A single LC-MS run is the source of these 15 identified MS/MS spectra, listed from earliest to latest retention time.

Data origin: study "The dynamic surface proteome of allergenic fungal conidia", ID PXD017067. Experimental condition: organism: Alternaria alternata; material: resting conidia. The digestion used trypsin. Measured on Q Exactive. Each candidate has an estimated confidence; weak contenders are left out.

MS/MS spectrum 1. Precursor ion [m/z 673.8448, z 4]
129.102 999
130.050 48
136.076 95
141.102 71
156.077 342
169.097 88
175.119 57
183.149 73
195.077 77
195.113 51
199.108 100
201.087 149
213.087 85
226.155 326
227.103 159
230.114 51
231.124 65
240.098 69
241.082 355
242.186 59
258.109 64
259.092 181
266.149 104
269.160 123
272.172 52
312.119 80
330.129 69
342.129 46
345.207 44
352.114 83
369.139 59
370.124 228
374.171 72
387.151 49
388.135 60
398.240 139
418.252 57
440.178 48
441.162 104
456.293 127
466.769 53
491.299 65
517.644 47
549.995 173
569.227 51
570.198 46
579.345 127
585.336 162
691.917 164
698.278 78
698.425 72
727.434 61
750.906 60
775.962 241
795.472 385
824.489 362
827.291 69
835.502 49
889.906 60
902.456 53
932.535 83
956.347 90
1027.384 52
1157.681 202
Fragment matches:
m/z 141.102: int AP-CO
m/z 169.097: int AP
m/z 175.119: y1
m/z 195.113: int PP
m/z 201.087: int EA
m/z 226.155: int PK
m/z 230.114: a2
m/z 240.098: b2-H2O
m/z 241.082: b2-NH3
m/z 258.109: b2
m/z 259.092: int EE
m/z 266.149: int APP
m/z 272.172: y2
m/z 312.119: int EEA-H2O
m/z 330.129: int EEA
m/z 369.139: b3-H2O
m/z 370.124: b3-NH3
m/z 387.151: b3
m/z 388.135: int EEE
m/z 398.240: y7²⁺
m/z 440.178: b4-H2O
m/z 441.162: b4-NH3
m/z 456.293: y4
m/z 466.769: y8²⁺
m/z 491.299: int PPAPK
m/z 517.644: y14³⁺
m/z 549.995: y15³⁺
m/z 579.345: y10²⁺
m/z 585.336: y5
m/z 691.917: y12²⁺
m/z 698.425: y6
m/z 727.434: y13²⁺
m/z 775.962: y14²⁺
m/z 795.472: y7
m/z 824.489: y15²⁺
m/z 932.535: y8
m/z 956.347: b8-H2O
m/z 1027.384: b9-H2O
m/z 1157.681: y10
Proposed peptide: QEEAEEEEAPPAPKPKHPLEALPR 99%
Monoisotopic mass: 2691.3504 Da
Mass error: -0.1 ppm
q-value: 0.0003

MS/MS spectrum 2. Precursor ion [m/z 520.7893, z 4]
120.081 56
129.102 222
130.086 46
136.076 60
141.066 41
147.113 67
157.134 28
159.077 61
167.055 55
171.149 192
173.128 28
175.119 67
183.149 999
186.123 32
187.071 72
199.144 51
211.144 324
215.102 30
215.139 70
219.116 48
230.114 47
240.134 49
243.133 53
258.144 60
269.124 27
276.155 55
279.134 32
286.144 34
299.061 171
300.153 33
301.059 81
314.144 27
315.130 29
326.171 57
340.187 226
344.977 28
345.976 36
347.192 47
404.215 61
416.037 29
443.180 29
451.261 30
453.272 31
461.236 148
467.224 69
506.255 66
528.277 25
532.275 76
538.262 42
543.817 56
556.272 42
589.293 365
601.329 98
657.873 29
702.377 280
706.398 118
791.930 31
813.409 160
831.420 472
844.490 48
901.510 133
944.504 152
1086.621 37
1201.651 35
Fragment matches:
m/z 171.149: a2
m/z 175.119: y1
m/z 199.144: b2
m/z 451.261: y8²⁺
m/z 506.255: y4
m/z 543.817: y10²⁺
m/z 601.329: y11²⁺
m/z 657.873: y12²⁺
m/z 706.398: y13²⁺
m/z 791.930: y15²⁺
m/z 844.490: y7
m/z 901.510: y8
m/z 944.504: b19-H2O²⁺
m/z 1086.621: y10
m/z 1201.651: y11
Proposed peptide: VVDALGNPIDGKGPLKTTER 99%
Monoisotopic mass: 2079.1324 Da
Mass error: -2.1 ppm
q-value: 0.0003

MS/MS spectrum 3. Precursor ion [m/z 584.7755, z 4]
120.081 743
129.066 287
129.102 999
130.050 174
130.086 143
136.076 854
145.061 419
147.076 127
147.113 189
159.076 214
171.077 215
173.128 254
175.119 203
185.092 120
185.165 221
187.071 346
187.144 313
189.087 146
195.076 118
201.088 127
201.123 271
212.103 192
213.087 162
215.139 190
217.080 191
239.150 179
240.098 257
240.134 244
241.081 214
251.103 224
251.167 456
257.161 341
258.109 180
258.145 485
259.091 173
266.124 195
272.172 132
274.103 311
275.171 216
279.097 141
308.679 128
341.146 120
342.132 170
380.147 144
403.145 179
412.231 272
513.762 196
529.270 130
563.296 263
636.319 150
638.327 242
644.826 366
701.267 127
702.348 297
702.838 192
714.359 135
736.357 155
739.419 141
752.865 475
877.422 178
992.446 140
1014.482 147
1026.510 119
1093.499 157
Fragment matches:
m/z 129.102: y1-H2O
m/z 130.086: y1-NH3
m/z 136.076: immonium Y
m/z 145.061: b2
m/z 147.113: y1
m/z 257.161: y2-H2O
m/z 258.145: y2-NH3
m/z 274.103: b3
m/z 275.171: y2
m/z 380.147: int TDY
m/z 403.145: b4
m/z 412.231: y3
m/z 513.762: y8²⁺
m/z 563.296: y9²⁺
m/z 636.319: y10-NH3²⁺
m/z 638.327: y5
m/z 644.826: y10²⁺
m/z 701.267: b7-H2O
m/z 752.865: y12²⁺
m/z 1026.510: y8
Proposed peptide: SGEEQTSLTDYVTRMPEHQK 99%
Monoisotopic mass: 2335.0750 Da
Mass error: -0.9 ppm
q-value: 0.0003

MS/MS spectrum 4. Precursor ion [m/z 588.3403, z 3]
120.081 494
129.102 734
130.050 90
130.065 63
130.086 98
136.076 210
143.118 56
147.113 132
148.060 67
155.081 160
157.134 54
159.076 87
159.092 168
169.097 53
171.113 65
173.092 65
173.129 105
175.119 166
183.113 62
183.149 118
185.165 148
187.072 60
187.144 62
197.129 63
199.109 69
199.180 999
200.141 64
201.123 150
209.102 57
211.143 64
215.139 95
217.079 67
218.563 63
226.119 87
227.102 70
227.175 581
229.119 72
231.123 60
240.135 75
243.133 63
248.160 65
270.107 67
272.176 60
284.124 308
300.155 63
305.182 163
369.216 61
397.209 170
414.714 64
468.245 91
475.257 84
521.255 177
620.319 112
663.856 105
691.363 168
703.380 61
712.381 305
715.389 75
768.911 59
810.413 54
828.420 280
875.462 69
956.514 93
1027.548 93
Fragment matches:
m/z 129.102: y1-H2O
m/z 130.086: y1-NH3
m/z 143.118: int AV-CO
m/z 147.113: y1
m/z 155.081: int PG
m/z 159.076: int GT
m/z 171.113: int AV
m/z 183.149: int LP-CO
m/z 187.072: int GE
m/z 199.180: a2
m/z 200.141: int AK
m/z 209.102: y4-NH3²⁺
m/z 211.143: int LP
m/z 215.139: int EL-CO
m/z 227.175: b2
m/z 243.133: int EL
m/z 248.160: y2
m/z 284.124: int PGE
m/z 300.155: int GEL
m/z 305.182: y3
m/z 397.209: int LPGE
m/z 414.714: y8²⁺
m/z 468.245: int PGELA
m/z 475.257: y14³⁺
m/z 521.255: y5
m/z 620.319: y6
m/z 663.856: y13²⁺
m/z 691.363: y7
m/z 703.380: y14-H2O²⁺
m/z 712.381: y14²⁺
m/z 810.413: y8-H2O
m/z 828.420: y8
m/z 956.514: y9
m/z 1027.548: y10
Proposed peptide: LILPGELAKHAVSEGTK 99%
Monoisotopic mass: 1761.9989 Da
Mass error: +0.1 ppm
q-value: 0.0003

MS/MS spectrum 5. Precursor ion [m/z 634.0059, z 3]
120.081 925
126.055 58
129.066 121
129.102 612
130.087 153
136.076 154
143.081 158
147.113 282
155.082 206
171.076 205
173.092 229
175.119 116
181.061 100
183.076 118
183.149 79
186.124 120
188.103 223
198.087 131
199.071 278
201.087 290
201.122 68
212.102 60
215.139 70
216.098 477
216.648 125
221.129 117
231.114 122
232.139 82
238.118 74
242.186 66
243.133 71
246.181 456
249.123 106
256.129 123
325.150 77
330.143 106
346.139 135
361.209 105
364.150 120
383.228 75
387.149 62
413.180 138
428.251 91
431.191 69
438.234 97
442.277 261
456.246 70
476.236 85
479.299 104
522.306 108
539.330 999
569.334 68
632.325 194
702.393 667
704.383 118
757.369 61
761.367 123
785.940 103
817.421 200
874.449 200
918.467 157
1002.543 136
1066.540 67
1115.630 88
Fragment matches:
m/z 129.102: y1-H2O
m/z 130.087: y1-NH3
m/z 147.113: y1
m/z 188.103: a2
m/z 198.087: b2-H2O
m/z 199.071: b2-NH3
m/z 216.098: b2
m/z 238.118: int PGT-H2O
m/z 246.181: y2
m/z 256.129: int PGT
m/z 330.143: b3
m/z 361.209: y3
m/z 387.149: int GVDD
m/z 428.251: int KLEG
m/z 456.246: int PGTSL
m/z 476.236: y4
m/z 569.334: int PGTSLL
m/z 632.325: y6
m/z 704.383: b14-NH3²⁺
m/z 761.367: y7
m/z 785.940: y15²⁺
m/z 874.449: y8
m/z 1002.543: y9
m/z 1115.630: y10
Proposed peptide: NTNPGTSLLKLEGVDDVK 99%
Monoisotopic mass: 1898.9949 Da
Mass error: +0.5 ppm
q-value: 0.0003

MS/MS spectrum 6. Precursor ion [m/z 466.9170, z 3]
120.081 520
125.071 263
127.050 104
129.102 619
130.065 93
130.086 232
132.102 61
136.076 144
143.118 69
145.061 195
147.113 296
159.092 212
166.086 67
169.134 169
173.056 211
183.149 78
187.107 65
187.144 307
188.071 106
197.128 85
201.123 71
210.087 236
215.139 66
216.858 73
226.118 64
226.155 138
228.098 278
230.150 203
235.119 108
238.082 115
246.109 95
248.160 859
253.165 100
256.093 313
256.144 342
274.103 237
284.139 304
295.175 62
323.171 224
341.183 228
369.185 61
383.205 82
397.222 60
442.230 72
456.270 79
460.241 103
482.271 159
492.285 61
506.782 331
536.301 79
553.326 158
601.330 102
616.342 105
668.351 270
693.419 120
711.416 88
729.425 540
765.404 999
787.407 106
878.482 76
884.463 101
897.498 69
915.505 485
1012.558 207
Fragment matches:
m/z 129.102: y1-H2O
m/z 130.086: y1-NH3
m/z 145.061: a2
m/z 147.113: y1
m/z 159.092: immonium W
m/z 173.056: b2
m/z 187.144: int TL-CO
m/z 197.128: int TL-H2O
m/z 215.139: int TL
m/z 230.150: y2-H2O
m/z 246.109: a3
m/z 248.160: y2
m/z 256.093: b3-H2O
m/z 256.144: int PW-CO
m/z 274.103: b3
m/z 284.139: int PW
m/z 397.222: int LPW
m/z 442.230: y4-H2O
m/z 456.270: int WLR
m/z 460.241: y4
m/z 482.271: int LRPD
m/z 506.782: y8²⁺
m/z 553.326: int PWLR
m/z 616.342: y5
m/z 711.416: y6-H2O
m/z 729.425: y6
m/z 765.404: int PWLRPD
m/z 897.498: y7-H2O
m/z 915.505: y7
m/z 1012.558: y8
Proposed peptide: DGTLPWLRPDTK 99%
Monoisotopic mass: 1397.7303 Da
Mass error: -0.8 ppm
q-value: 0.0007

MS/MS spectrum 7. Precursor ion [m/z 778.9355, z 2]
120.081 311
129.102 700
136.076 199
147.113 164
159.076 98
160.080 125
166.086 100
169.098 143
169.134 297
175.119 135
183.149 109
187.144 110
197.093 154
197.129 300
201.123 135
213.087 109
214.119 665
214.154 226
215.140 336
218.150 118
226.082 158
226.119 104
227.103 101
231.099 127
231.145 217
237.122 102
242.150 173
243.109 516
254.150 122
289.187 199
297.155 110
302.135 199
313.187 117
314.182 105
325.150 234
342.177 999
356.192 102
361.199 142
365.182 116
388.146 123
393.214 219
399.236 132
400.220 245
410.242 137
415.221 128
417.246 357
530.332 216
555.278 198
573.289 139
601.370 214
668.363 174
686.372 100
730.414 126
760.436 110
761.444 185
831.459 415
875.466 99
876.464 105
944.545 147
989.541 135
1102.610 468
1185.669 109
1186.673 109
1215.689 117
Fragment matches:
m/z 129.102: y1-H2O
m/z 147.113: y1
m/z 197.093: b2-NH3
m/z 201.123: y2-NH3
m/z 214.119: b2
m/z 218.150: y2
m/z 289.187: y3
m/z 302.135: int TEA
m/z 313.187: int AIQ
m/z 314.182: a3
m/z 325.150: b3-NH3
m/z 342.177: b3
m/z 356.192: int NQI
m/z 399.236: y4-H2O
m/z 400.220: y4-NH3
m/z 415.221: int ITEA
m/z 417.246: y4
m/z 530.332: y5
m/z 601.370: y6
m/z 730.414: y7
m/z 831.459: y8
m/z 944.545: y9
m/z 1102.610: y11
m/z 1215.689: y12
Proposed peptide: VNQIGTITEAIQAAK 99%
Monoisotopic mass: 1555.8570 Da
Mass error: -0.3 ppm
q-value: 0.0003

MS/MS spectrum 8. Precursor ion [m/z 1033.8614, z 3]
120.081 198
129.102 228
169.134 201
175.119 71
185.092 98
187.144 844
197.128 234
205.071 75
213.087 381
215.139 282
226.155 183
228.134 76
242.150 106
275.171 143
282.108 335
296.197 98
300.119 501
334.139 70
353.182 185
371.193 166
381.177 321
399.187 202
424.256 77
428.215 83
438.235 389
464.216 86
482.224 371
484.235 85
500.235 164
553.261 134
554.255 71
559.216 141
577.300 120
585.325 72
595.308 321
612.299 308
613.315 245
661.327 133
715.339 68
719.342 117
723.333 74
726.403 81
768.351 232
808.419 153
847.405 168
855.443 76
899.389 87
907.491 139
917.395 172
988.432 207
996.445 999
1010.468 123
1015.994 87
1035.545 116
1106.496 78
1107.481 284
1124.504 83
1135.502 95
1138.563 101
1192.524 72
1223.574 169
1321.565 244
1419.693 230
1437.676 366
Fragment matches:
m/z 129.102: y1-H2O
m/z 185.092: int PD-CO
m/z 187.144: a2
m/z 197.128: b2-H2O
m/z 213.087: int PD
m/z 215.139: b2
m/z 226.155: int PK
m/z 228.134: int VQ
m/z 275.171: y3
m/z 282.108: int PDS-H2O
m/z 296.197: int PVV
m/z 300.119: int PDS
m/z 399.187: int PDSV
m/z 424.256: int QPVV
m/z 438.235: y4
m/z 500.235: int PDSVT
m/z 553.261: y5
m/z 559.216: int PMSQD
m/z 585.325: a6
m/z 595.308: b6-H2O
m/z 612.299: int PKEEQ
m/z 613.315: b6
m/z 768.351: y7
m/z 899.389: y8
m/z 996.445: y9
m/z 1015.994: y18²⁺
m/z 1106.496: y10-H2O
m/z 1107.481: y10-NH3
m/z 1124.504: y10
m/z 1223.574: y11
m/z 1419.693: y13
Proposed peptide: TLPDSVTIIEPKEEQPVVQPMSQDYGAK 90%
Monoisotopic mass: 3098.5482 Da
Mass error: +4.6 ppm
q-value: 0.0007

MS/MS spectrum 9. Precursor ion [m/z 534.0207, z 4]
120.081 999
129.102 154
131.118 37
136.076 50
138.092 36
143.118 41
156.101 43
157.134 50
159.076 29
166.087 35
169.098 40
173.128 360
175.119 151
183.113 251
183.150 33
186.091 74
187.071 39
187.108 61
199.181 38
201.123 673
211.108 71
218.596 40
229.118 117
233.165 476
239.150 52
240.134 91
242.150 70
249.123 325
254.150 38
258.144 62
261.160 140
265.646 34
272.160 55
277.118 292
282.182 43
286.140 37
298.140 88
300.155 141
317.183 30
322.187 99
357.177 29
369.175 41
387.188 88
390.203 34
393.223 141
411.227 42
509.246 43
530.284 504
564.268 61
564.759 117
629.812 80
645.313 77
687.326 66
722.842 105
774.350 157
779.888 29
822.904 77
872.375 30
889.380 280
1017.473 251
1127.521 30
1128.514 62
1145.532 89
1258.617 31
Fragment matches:
m/z 120.081: immonium F
m/z 159.076: int AD-CO
m/z 169.098: int VS-H2O
m/z 173.128: int SL-CO
m/z 175.119: y1
m/z 183.113: int SL-H2O
m/z 187.071: int AD
m/z 187.108: int VS
m/z 201.123: int SL
m/z 211.108: int EV-H2O
m/z 229.118: int EV
m/z 233.165: a2
m/z 242.150: int LQ
m/z 249.123: int FE-CO
m/z 254.150: int SLA-H2O
m/z 261.160: b2
m/z 265.646: y4²⁺
m/z 272.160: int SLA
m/z 277.118: int FE
m/z 300.155: int LAD
m/z 322.187: y2
m/z 357.177: int DLQ
m/z 387.188: int SLAD
m/z 390.203: b3
m/z 393.223: y3
m/z 509.246: y8²⁺
m/z 530.284: y4
m/z 564.268: y9-H2O²⁺
m/z 564.759: y9-NH3²⁺
m/z 629.812: y10²⁺
m/z 645.313: y5
m/z 687.326: y11²⁺
m/z 722.842: y12²⁺
m/z 774.350: y6
m/z 822.904: y14²⁺
m/z 889.380: y7
m/z 1017.473: y8
m/z 1127.521: y9-H2O
m/z 1128.514: y9-NH3
m/z 1145.532: y9
m/z 1258.617: y10
Proposed peptide: IFEVSLADLQKDEDHAFR 99%
Monoisotopic mass: 2132.0538 Da
Mass error: -0.1 ppm
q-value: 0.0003

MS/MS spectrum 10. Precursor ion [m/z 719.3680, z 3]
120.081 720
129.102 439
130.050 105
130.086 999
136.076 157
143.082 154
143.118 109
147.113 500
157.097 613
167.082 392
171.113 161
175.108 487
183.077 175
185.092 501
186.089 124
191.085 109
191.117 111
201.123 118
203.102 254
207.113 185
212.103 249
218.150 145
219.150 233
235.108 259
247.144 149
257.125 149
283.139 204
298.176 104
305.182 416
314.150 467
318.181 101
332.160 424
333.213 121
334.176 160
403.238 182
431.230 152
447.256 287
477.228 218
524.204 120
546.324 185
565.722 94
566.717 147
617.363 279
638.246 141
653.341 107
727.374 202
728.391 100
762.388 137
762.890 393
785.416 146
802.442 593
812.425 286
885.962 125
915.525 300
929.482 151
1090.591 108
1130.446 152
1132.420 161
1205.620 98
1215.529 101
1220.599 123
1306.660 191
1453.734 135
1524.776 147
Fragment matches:
m/z 120.081: immonium F
m/z 129.102: y1-H2O
m/z 130.086: y1-NH3
m/z 147.113: y1
m/z 175.108: a2
m/z 185.092: b2-H2O
m/z 201.123: y2-NH3
m/z 203.102: b2
m/z 218.150: y2
m/z 305.182: y3
m/z 314.150: int PSF-H2O
m/z 318.181: int FVA
m/z 332.160: int PSF
m/z 334.176: int SFV
m/z 431.230: int PSFV
m/z 477.228: y5
m/z 653.341: y12²⁺
m/z 762.388: y14²⁺
Proposed peptide: TTPSFVAFTDTERLIGDSAK 90%
Monoisotopic mass: 2155.0797 Da
Mass error: +1.1 ppm
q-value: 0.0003

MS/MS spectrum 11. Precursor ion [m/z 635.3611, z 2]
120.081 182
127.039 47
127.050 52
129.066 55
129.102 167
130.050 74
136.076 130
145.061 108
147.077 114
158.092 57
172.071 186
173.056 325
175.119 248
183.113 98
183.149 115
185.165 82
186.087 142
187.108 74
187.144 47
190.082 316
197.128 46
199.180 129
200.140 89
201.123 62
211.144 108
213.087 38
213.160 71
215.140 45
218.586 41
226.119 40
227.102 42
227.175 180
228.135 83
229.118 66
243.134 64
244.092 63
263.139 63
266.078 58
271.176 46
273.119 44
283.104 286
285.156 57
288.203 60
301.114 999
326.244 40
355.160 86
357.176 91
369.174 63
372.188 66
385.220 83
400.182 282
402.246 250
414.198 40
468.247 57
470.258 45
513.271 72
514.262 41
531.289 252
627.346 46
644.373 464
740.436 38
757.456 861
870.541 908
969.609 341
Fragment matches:
m/z 145.061: a2
m/z 158.092: y1-NH3
m/z 173.056: b2
m/z 175.119: y1
m/z 185.165: int VI-CO
m/z 186.087: int GQ
m/z 199.180: int IL-CO
m/z 200.140: int QV-CO
m/z 213.160: int VI
m/z 215.140: int LE-CO
m/z 227.175: int IL
m/z 228.135: int QV
m/z 243.134: int LE
m/z 244.092: int EN
m/z 271.176: y2-NH3
m/z 273.119: a3
m/z 283.104: b3-H2O
m/z 285.156: int GQV
m/z 288.203: y2
m/z 301.114: b3
m/z 326.244: int VIL
m/z 357.176: int LEN
m/z 372.188: a4
m/z 385.220: y3-NH3
m/z 400.182: b4
m/z 402.246: y3
m/z 470.258: int LLEN
m/z 513.271: b5
m/z 514.262: y4-NH3
m/z 531.289: y4
m/z 627.346: y5-NH3
m/z 644.373: y5
m/z 740.436: y6-NH3
m/z 757.456: y6
m/z 870.541: y7
m/z 969.609: y8
Proposed peptide: DGQVILLENLR 99%
Monoisotopic mass: 1268.7089 Da
Mass error: -0.9 ppm
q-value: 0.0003

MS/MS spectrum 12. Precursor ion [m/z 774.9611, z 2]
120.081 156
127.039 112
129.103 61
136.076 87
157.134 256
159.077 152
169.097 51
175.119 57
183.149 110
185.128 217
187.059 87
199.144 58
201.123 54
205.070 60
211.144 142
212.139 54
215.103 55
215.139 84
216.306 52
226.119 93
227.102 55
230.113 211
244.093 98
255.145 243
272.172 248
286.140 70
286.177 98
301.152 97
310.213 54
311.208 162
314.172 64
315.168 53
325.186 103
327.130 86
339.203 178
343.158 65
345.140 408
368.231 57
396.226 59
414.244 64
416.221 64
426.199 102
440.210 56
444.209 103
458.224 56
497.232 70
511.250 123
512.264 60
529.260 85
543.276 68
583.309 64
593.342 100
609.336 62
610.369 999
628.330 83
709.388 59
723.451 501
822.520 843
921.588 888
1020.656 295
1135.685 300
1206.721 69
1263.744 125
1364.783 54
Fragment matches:
m/z 157.134: a2
m/z 159.077: int TG
m/z 169.097: int PA
m/z 175.119: y1
m/z 183.149: int IP-CO
m/z 185.128: b2
m/z 199.144: int VV
m/z 211.144: int IP
m/z 215.103: int DV
m/z 215.139: int LT
m/z 226.119: int PAG
m/z 230.113: int TGA
m/z 244.093: int GAD
m/z 255.145: y2-NH3
m/z 272.172: y2
m/z 286.140: int ADV
m/z 286.177: b3
m/z 310.213: int VIP
m/z 314.172: int DVV
m/z 325.186: b4-H2O
m/z 339.203: int IPAG
m/z 343.158: int GADV
m/z 345.140: int TGAD
m/z 368.231: y3-NH3
m/z 396.226: b5-H2O
m/z 511.250: b6-H2O
m/z 529.260: b6
m/z 593.342: y6-NH3
m/z 610.369: y6
m/z 628.330: b7
m/z 709.388: b8-H2O
m/z 723.451: y7
m/z 822.520: y8
m/z 921.588: y9
m/z 1020.656: y10
m/z 1135.685: y11
m/z 1206.721: y12
m/z 1263.744: y13
m/z 1364.783: y14
Proposed peptide: ALTGADVVVIPAGIPR 99%
Monoisotopic mass: 1547.9035 Da
Mass error: +2.7 ppm
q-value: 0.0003

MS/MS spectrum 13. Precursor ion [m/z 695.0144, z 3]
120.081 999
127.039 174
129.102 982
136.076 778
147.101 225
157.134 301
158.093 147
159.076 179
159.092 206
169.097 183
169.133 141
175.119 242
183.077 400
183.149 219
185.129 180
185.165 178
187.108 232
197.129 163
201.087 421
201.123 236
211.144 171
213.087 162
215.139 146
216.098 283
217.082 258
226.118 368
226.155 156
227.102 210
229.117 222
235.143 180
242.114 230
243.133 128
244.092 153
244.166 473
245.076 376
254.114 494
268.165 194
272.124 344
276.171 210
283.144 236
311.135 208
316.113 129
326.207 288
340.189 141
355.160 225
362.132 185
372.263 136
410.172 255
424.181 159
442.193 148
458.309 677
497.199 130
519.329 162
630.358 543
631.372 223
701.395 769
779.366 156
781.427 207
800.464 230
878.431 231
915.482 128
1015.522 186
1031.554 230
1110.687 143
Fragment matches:
m/z 120.081: immonium F
m/z 136.076: immonium Y
m/z 158.093: y1-NH3
m/z 175.119: y1
m/z 244.092: int AGD
m/z 283.144: a2
m/z 316.113: int DEA
m/z 458.309: y4
m/z 630.358: y6
m/z 701.395: y7
m/z 800.464: y8
m/z 915.482: y9
Proposed peptide: FYKLDVDEASDVAGDLGIR 90%
Monoisotopic mass: 2082.0269 Da
Mass error: -2.7 ppm
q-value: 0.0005

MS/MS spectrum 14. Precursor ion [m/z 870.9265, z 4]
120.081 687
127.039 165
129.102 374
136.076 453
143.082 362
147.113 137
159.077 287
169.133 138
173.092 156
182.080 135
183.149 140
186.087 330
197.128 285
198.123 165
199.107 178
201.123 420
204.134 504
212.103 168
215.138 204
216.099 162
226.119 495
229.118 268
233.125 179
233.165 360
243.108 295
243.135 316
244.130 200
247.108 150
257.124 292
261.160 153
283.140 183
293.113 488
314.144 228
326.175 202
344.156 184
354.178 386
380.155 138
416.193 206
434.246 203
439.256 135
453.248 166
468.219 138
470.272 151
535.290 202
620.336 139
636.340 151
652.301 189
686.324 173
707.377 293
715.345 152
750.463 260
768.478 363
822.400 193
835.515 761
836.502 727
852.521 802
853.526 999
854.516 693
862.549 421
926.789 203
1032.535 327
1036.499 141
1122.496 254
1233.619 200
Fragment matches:
m/z 120.081: immonium F
m/z 129.102: y1-H2O
m/z 143.082: b2
m/z 147.113: y1
m/z 204.134: y2
m/z 216.099: int TGG
m/z 226.119: b3-H2O
m/z 243.108: int GGQ
m/z 244.130: b3
m/z 257.124: int GQA
m/z 283.140: b4-H2O
m/z 314.144: int GGQA
m/z 344.156: int TGGQ
m/z 354.178: int PQQ
m/z 434.246: y4
m/z 453.248: int PQQV
m/z 468.219: b6-H2O
m/z 535.290: y5
m/z 636.340: y6
m/z 686.324: b8-H2O
m/z 707.377: y7
m/z 715.345: int PQQVFD
m/z 822.400: y8
m/z 1032.535: y10
m/z 1233.619: y13
Proposed peptide: AATGGQAFPQQVFDHWQHLQGGSPLDATTMVGK 90%
Monoisotopic mass: 3479.6681 Da
Mass error: +2.5 ppm
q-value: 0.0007

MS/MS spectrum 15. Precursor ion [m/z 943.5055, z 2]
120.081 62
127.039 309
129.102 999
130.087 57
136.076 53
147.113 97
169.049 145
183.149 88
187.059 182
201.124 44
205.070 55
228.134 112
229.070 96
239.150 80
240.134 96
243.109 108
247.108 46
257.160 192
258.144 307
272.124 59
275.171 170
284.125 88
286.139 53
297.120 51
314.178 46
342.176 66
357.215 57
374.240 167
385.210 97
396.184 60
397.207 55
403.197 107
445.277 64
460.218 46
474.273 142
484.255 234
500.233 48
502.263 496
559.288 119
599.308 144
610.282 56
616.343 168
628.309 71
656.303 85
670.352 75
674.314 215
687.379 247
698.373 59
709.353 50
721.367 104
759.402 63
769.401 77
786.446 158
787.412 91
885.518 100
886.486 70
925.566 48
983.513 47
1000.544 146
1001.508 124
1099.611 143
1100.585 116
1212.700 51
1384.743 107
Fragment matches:
m/z 129.102: y1-H2O
m/z 130.087: y1-NH3
m/z 136.076: immonium Y
m/z 147.113: y1
m/z 228.134: int VQ
m/z 243.109: int ANG
m/z 247.108: a2
m/z 257.160: y2-H2O
m/z 258.144: y2-NH3
m/z 272.124: int VGD
m/z 275.171: y2
m/z 286.139: int GDI
m/z 342.176: int VANG
m/z 357.215: y3-NH3
m/z 374.240: y3
m/z 385.210: int VGDI
m/z 403.197: b3
m/z 445.277: y4
m/z 474.273: a4
m/z 484.255: b4-H2O
m/z 502.263: b4
m/z 559.288: b5
m/z 616.343: y6
m/z 656.303: b6-H2O
m/z 670.352: y7-NH3
m/z 674.314: b6
m/z 687.379: y7
m/z 721.367: b14²⁺
m/z 786.446: y8
m/z 885.518: y9
m/z 983.513: y10-NH3
m/z 1000.544: y10
m/z 1099.611: y11
m/z 1212.700: y12
m/z 1384.743: y14
Proposed peptide: [Gln->pyro-Glu]-QYKVGDIVDVVANGAVQK 99%
Monoisotopic mass: 1884.9945 Da
Mass error: +1.0 ppm
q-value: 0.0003